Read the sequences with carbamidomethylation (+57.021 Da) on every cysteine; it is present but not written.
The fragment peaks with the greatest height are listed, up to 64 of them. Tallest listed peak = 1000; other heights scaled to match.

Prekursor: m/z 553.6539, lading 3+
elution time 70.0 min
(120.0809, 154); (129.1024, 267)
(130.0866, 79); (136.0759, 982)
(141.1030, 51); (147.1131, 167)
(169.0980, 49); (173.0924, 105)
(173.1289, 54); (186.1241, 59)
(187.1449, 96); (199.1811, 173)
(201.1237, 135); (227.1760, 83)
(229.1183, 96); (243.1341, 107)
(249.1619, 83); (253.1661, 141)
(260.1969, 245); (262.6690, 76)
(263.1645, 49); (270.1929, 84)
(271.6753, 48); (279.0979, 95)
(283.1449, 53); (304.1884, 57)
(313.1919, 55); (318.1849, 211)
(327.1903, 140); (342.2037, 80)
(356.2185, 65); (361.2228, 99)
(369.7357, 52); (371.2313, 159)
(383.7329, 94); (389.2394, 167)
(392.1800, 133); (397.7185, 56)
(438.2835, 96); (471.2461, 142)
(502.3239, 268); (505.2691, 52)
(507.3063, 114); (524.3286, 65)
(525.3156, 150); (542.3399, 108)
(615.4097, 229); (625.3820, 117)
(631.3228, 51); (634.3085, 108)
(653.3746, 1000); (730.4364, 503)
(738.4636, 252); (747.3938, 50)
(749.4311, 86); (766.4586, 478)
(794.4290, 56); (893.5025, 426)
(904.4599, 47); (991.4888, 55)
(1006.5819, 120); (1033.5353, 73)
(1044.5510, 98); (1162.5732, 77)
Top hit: LRPASQLYN(+0.98)IIEIK
Assignment confidence: 0.99
Monoisotopic mass: 1657.9403 Da | Matched intensity: 82% | Precursor neutral mass: 1657.940 Da
Peaks accounted for: 147.11 is y1 +K, 260.20 is y2 +I, 389.24 is y3 +E, 502.32 is y4 +I, 615.41 is y5 +I, 730.44 is y6 +N(+0.98), 893.50 is y7 +Y, 1006.58 is y8 +L, 270.19 is b2 +LR, 438.28 is b4 +PA, 525.32 is b5 +S, 263.16 is b5 2+, 653.37 is b6 +Q, 327.19 is b6 2+, 766.46 is b7 +L, 383.73 is b7 2+, 1044.55 is b9 +YN(+0.98), 129.10 is y1-H2O, 130.09 is y1-NH3, 371.23 is y3-H2O, 253.17 is b2-NH3, 507.31 is b5-H2O, 318.18 is b6-H2O 2+, 749.43 is b7-NH3, 625.38 is a6, 738.46 is a7, 141.10 is int PA-CO, 169.10 is int PA, 199.18 is int II-CO, 201.12 is int N(+0.98)I-CO, 227.18 is int II, 229.12 is int N(+0.98)I, 243.13 is int IE, 279.10 is int YN(+0.98), 342.20 is int N(+0.98)II, 356.22 is int IIE, 392.18 is int LYN(+0.98), 471.25 is int N(+0.98)IIE, 505.27 is int LYN(+0.98)I, 136.08 is imm Y

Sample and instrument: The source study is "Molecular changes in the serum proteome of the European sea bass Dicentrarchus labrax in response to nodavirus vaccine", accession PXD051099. Organism of origin: Dicentrarchus labrax. Sample details: material: blood serum. Digestion protease: trypsin. What were the spectra measured on? Orbitrap Exploris 480.